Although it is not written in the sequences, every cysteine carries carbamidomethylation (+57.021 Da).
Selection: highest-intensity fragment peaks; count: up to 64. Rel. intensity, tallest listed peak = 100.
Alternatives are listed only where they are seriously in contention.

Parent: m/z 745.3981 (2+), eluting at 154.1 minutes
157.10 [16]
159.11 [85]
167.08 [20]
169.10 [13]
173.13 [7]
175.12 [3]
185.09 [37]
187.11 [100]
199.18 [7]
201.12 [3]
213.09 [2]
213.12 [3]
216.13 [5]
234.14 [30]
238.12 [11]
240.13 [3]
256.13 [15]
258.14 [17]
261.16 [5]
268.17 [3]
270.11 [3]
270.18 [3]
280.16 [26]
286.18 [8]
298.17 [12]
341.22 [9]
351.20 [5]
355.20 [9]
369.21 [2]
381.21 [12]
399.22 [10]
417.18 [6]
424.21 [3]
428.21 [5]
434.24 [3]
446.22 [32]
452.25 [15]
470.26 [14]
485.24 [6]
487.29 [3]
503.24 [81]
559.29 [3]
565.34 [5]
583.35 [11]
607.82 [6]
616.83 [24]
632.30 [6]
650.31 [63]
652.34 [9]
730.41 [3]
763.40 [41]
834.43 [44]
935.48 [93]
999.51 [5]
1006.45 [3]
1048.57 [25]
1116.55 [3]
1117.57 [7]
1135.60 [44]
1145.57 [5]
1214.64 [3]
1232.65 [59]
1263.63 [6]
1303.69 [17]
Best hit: SVAPSITALFGPDSK - almost certain
Modifications: none
Formula: C67H108N16O22
Monoisotopic mass: 1488.7824 Da
Precursor error: -0.5 ppm
Cleavages seen: 11 of 14
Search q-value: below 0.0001
Taxon: Pseudomonas aeruginosa
Stretches of unproven order: S1-V2, P12-D13, S14-K15
Assignments: 157.10 = internal PS-CO, 159.11 = a2, 167.08 = internal PS-H2O, 169.10 = b2-H2O, 173.13 = internal SI-CO, 185.09 = internal PS, 187.11 = b2, 201.12 = internal SI, 213.09 = internal PD, 216.13 = y2-H2O, 234.14 = y2, 238.12 = internal APS-H2O, 240.13 = b3-H2O, 256.13 = internal APS, 258.14 = b3, 261.16 = internal LF, 268.17 = internal VAP, 270.11 = internal GPD, 280.16 = internal PSI-H2O, 286.18 = internal ITA, 298.17 = internal PSI, 355.20 = b4, 369.21 = internal APSI, 399.22 = internal PSIT, 417.18 = internal FGPD, 428.21 = y4-H2O, 446.22 = y4, 470.26 = internal PSITA, 485.24 = y5-H2O, 503.24 = y5, 559.29 = y11-H2O++, 583.35 = internal PSITAL, 607.82 = y12-H2O++, 616.83 = y12++, 632.30 = y6-H2O, 650.31 = y6, 652.34 = y13++, 763.40 = y7, 834.43 = y8, 935.48 = y9, 1048.57 = y10, 1135.60 = y11, 1214.64 = y12-H2O, 1232.65 = y12, 1303.69 = y13

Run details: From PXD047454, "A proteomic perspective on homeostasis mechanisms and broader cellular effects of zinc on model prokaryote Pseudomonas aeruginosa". Organism: Pseudomonas aeruginosa PAO1. Recorded for this sample: material: cells; medium: M9 minimal medium; time: 16 h (mid-log phase). Enzyme: trypsin. The instrument was Q Exactive.